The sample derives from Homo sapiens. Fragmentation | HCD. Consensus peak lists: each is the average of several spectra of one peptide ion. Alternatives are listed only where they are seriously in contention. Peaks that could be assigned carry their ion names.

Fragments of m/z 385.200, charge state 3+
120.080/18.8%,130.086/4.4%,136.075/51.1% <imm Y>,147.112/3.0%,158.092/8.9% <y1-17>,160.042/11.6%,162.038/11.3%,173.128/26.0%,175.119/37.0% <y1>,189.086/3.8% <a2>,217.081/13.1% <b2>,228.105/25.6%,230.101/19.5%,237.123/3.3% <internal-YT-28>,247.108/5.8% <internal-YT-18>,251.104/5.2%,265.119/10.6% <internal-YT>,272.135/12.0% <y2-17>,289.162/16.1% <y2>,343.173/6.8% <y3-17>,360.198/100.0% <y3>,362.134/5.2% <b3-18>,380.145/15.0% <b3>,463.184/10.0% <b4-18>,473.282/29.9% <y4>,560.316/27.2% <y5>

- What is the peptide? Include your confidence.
  1) TDYTLSIANR (confident)

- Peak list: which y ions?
  y1, y2, y3, y4 and y5.

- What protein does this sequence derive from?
  Serpin B12 (SERPINB12, Q96P63), residues 108 to 117.